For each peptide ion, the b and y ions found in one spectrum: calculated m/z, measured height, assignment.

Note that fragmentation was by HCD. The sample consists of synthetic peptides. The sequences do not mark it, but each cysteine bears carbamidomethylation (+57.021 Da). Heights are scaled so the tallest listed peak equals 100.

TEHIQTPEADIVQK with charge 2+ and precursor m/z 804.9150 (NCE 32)
147.113, 10 (y_1) / 275.171, 19 (y_2) / 368.156, 100 (b_3) / 374.240, 18 (y_3) / 481.241, 29 (b_4)
487.324, 15 (y_4) / 561.757, 7 (b_10^2+) / 602.351, 5 (y_5) / 609.299, 25 (b_5) / 618.299, 1 (b_11^2+)
673.388, 9 (y_6) / 689.870, 22 (y_12^2+) / 710.347, 29 (b_6) / 754.391, 1 (y_13^2+) / 802.430, 1 (y_7)
899.483, 41 (y_8) / 936.442, 3 (b_8) / 1000.531, 24 (y_9) / 1007.479, 3 (b_9) / 1122.506, 30 (b_10)
1128.589, 20 (y_10) / 1235.590, 17 (b_11) / 1241.674, 16 (y_11) / 1334.659, 8 (b_12)

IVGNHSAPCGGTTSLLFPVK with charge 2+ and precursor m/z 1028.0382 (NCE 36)
147.113, 40 (y_1) / 213.160, 12 (b_2) / 246.181, 19 (y_2) / 270.181, 3 (b_3) / 343.234, 100 (y_3)
384.224, 4 (b_4) / 490.302, 33 (y_4) / 497.232, 2 (b_10^2+) / 521.283, 18 (b_5) / 525.743, 4 (b_11^2+)
576.267, 8 (b_12^2+) / 603.386, 7 (y_5) / 608.315, 20 (b_6) / 670.307, 2 (b_14^2+) / 679.352, 38 (b_7)
716.471, 3 (y_6) / 776.405, 2 (b_8) / 803.503, 4 (y_7) / 904.550, 2 (y_8) / 936.436, 7 (b_9)
993.457, 4 (b_10) / 1050.479, 6 (b_11) / 1119.641, 2 (y_11) / 1151.526, 4 (b_12) / 1339.606, 5 (b_14)
1376.724, 15 (y_13) / 1447.761, 3 (y_14) / 1452.690, 5 (b_15) / 1534.793, 5 (y_15) / 1565.774, 3 (b_16)

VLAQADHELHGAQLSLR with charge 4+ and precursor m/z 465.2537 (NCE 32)
175.119, 27 (y_1) / 213.160, 26 (b_2) / 288.203, 17 (y_2) / 375.235, 24 (y_3) / 420.898, 7 (y_11^3+)
441.251, 25 (y_8^2+) / 459.241, 3 (y_12^3+) / 482.920, 9 (y_13^3+) / 488.319, 21 (y_4) / 497.793, 9 (y_9^2+)
525.606, 12 (y_14^3+) / 549.285, 73 (y_15^3+) / 562.315, 7 (y_10^2+) / 586.980, 22 (y_16^3+) / 616.378, 24 (y_5)
630.844, 53 (y_11^2+) / 687.415, 17 (y_6) / 688.357, 27 (y_12^2+) / 723.876, 100 (y_13^2+) / 744.436, 78 (y_7)
787.905, 16 (y_14^2+) / 823.424, 20 (y_15^2+) / 881.495, 33 (y_8) / 994.579, 15 (y_9) / 1123.622, 7 (y_10)

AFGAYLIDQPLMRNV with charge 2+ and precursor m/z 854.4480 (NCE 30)
219.113, 21 (b_2) / 276.134, 78 (b_3) / 347.171, 42 (b_4) / 388.230, 27 (y_3) / 510.235, 22 (b_5)
519.271, 14 (y_4) / 623.319, 27 (b_6) / 729.408, 85 (y_6) / 857.466, 81 (y_7) / 972.493, 100 (y_8)
1085.577, 91 (y_9) / 1198.661, 57 (y_10) / 1361.725, 30 (y_11) / 1489.783, 10 (y_13)

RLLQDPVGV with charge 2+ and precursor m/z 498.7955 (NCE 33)
118.086, 13 (y_1) / 175.108, 35 (y_2) / 256.171, 3 (b_4^2+) / 270.192, 2 (b_2) / 313.685, 5 (b_5^2+)
362.211, 9 (b_6^2+) / 371.229, 4 (y_4) / 383.277, 7 (b_3) / 511.335, 12 (b_4) / 626.362, 100 (b_5)
723.415, 25 (b_6) / 822.483, 31 (b_7) / 879.505, 13 (b_8)

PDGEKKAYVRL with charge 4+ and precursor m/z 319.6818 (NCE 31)
132.102, 4 (y_1) / 213.087, 26 (b_2) / 270.108, 28 (b_3) / 288.203, 100 (y_2) / 297.152, 5 (b_8^3+)
328.174, 3 (b_6^2+) / 355.213, 4 (y_9^3+) / 363.693, 2 (b_7^2+) / 375.237, 6 (y_6^2+) / 387.271, 96 (y_3)
399.151, 9 (b_4) / 439.285, 6 (y_7^2+) / 527.246, 2 (b_5) / 532.317, 4 (y_9^2+) / 550.335, 47 (y_4)
621.372, 48 (y_5) / 749.467, 20 (y_6)

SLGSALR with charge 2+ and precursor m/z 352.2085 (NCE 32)
175.119, 22 (y_1) / 201.123, 7 (b_2) / 288.203, 2 (y_2) / 359.240, 4 (y_3) / 446.272, 5 (y_4)
503.294, 100 (y_5)

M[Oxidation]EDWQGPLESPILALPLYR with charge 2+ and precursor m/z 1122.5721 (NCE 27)
175.119, 20 (y_1) / 277.085, 11 (b_2) / 338.182, 8 (y_2) / 392.112, 30 (b_3) / 451.266, 5 (y_3)
548.319, 100 (y_4) / 578.192, 25 (b_4) / 661.403, 25 (y_5) / 706.250, 24 (b_5) / 732.440, 22 (y_6)
763.272, 17 (b_6) / 845.524, 18 (y_7) / 927.020, 5 (y_16^2+) / 1055.661, 36 (y_9) / 1102.451, 12 (b_9)
1142.693, 43 (y_10) / 1189.483, 6 (b_10) / 1271.736, 15 (y_11) / 1481.873, 22 (y_13) / 1538.894, 49 (y_14)
1853.032, 6 (y_16)

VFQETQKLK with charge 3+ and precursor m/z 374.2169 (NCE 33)
147.113, 100 (y_1) / 260.197, 34 (y_2) / 309.203, 6 (y_5^2+) / 388.292, 22 (y_3) / 511.287, 7 (y_8^2+)
516.350, 11 (y_4) / 617.398, 31 (y_5) / 746.441, 40 (y_6) / 874.499, 7 (y_7)

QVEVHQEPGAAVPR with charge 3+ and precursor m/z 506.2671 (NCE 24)
228.134, 5 (b_2) / 257.161, 5 (y_5^2+) / 272.172, 16 (y_2) / 334.198, 100 (y_7^2+) / 371.240, 14 (y_3)
425.706, 7 (b_7^2+) / 442.277, 42 (y_4) / 513.314, 19 (y_5) / 531.278, 14 (y_10^2+) / 570.336, 33 (y_6)
580.812, 9 (y_11^2+) / 593.304, 2 (b_5) / 645.333, 35 (y_12^2+) / 667.389, 72 (y_7) / 694.868, 9 (y_13^2+)
796.431, 7 (y_8) / 850.405, 5 (b_7) / 924.490, 5 (y_9)

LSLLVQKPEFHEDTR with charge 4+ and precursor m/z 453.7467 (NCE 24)
201.123, 29 (b_2) / 276.167, 32 (y_2) / 314.207, 13 (b_3) / 329.151, 4 (y_5^2+) / 391.194, 2 (y_3)
402.685, 8 (y_6^2+) / 429.542, 2 (y_10^3+) / 462.565, 18 (y_11^3+) / 500.260, 41 (y_12^3+) / 515.733, 16 (y_8^2+)
520.236, 6 (y_4) / 537.954, 49 (y_13^3+) / 566.965, 100 (y_14^3+) / 579.781, 14 (y_9^2+) / 643.810, 16 (y_10^2+)
657.295, 2 (y_5) / 693.344, 39 (y_11^2+) / 749.886, 31 (y_12^2+) / 804.363, 2 (y_6) / 1030.459, 10 (y_8)

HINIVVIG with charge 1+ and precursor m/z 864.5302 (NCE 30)
189.123, 2 (y_2) / 251.150, 83 (b_2) / 365.193, 54 (b_3) / 478.277, 100 (b_4) / 577.346, 100 (b_5)
676.414, 74 (b_6) / 789.498, 20 (b_7)

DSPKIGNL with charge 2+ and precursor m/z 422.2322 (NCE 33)
132.102, 45 (y_1) / 203.066, 37 (b_2) / 246.145, 8 (y_2) / 299.663, 1 (b_6^2+) / 303.166, 7 (y_3)
321.203, 46 (y_6^2+) / 416.250, 14 (y_4) / 428.214, 4 (b_4) / 541.298, 10 (b_5) / 544.345, 30 (y_5)
598.320, 14 (b_6) / 641.398, 100 (y_6) / 712.362, 9 (b_7) / 728.430, 1 (y_7)

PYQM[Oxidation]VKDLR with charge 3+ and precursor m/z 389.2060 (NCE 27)
175.119, 7 (y_1) / 261.123, 7 (b_2) / 266.166, 2 (y_4^2+) / 288.203, 100 (y_2) / 315.700, 2 (y_5^2+)
403.230, 24 (y_3) / 439.707, 10 (b_7^2+) / 453.247, 20 (y_7^2+) / 531.325, 17 (y_4) / 534.779, 75 (y_8^2+)
536.217, 7 (b_4) / 630.393, 10 (y_5) / 635.286, 2 (b_5) / 777.429, 12 (y_6)